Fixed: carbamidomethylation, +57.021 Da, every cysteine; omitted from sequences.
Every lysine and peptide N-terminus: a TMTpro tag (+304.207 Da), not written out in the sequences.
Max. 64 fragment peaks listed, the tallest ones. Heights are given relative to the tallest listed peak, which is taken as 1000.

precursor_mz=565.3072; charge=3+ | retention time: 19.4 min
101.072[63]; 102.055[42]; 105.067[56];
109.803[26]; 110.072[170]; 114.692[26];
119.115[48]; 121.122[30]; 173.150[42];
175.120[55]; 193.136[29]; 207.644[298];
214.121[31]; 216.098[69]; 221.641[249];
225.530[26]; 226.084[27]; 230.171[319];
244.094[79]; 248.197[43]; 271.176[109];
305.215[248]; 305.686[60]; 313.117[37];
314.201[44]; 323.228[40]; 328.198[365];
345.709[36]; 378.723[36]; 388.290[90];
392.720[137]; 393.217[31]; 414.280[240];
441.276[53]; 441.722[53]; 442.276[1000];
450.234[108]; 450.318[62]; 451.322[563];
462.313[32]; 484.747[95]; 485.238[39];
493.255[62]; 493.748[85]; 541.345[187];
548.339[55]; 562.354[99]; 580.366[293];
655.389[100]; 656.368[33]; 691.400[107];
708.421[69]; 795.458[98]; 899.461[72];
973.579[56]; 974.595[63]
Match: HVNEDSQEK
Match confidence: 99%
Modifications: only the fixed ones
Chemical formula: C59[13C]14H118N16[15N]4O25
Error: +4.1 ppm
Bonds covered: 8 of 8
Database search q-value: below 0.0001
Source protein: DNA-directed RNA polymerase II subunit RPB1 (Polr2a, P08775)
Protein positions: 204-212
Protein's organism: Mus musculus
Residues the ladder does not order: none
Annotated peaks: 101.072 (immonium Q), 102.055 (immonium E), 110.072 (immonium H), 214.121 (internal VN), 216.098 (internal SQ), 221.641 (b1(2+)), 226.084 (internal NE-H2O), 244.094 (internal NE), 271.176 (b2(2+)), 305.215 (whole tag), 328.198 (b3(2+)), 345.709 (y3-H2O(2+)), 392.720 (b4(2+)), 414.280 (a1), 441.722 (b5-NH3(2+)), 442.276 (b1), 450.234 (b5(2+)), 451.322 (y1), 484.747 (b6-H2O(2+)), 485.238 (b6-NH3(2+)), 493.748 (b6(2+)), 541.345 (b2), 562.354 (y2-H2O), 580.366 (y2), 655.389 (b3), 691.400 (y3-NH3), 708.421 (y3), 795.458 (y4), 899.461 (b5)

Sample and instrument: This one is from Mus musculus. Sample details: material: medial prefrontal cortex. The peptides result from digestion with trypsin. The measurements were made on Orbitrap Fusion Lumos.